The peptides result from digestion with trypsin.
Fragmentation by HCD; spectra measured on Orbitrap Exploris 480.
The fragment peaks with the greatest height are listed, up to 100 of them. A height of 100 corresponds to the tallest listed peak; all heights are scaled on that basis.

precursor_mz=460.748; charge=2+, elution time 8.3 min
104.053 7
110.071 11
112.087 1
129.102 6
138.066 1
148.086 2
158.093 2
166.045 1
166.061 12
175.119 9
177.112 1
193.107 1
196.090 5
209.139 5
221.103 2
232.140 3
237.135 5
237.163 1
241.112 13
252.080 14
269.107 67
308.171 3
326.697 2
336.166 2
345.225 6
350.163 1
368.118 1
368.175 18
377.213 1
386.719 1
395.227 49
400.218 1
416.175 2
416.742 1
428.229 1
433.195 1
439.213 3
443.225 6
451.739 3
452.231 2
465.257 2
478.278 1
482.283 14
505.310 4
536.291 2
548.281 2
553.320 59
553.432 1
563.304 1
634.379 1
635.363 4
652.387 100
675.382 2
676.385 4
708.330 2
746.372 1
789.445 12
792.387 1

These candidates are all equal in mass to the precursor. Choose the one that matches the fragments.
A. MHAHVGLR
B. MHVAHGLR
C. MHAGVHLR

Option B. b and y ions matched: 8 for A, 12 for B and 7 for C.

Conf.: 99%
Assignments: 175.119 -> y1, 345.225 -> y3, 482.283 -> y4, 553.320 -> y5, 652.387 -> y6, 326.697 -> y6²⁺, 789.445 -> y7, 395.227 -> y7²⁺, 269.107 -> b2, 368.175 -> b3, 439.213 -> b4, 746.372 -> b7, 158.093 -> y1-NH3, 465.257 -> y4-NH3, 536.291 -> y5-NH3, 635.363 -> y6-NH3, 386.719 -> y7-NH3²⁺, 350.163 -> b3-H2O, 241.112 -> a2, 451.739 -> p-H2O²⁺, 452.231 -> p-NH3²⁺, 209.139 -> internal HV-CO, 237.135 -> internal HV, 308.171 -> internal HVA, 104.053 -> imm M, 110.071 -> imm H, 112.087 -> imm R-NH3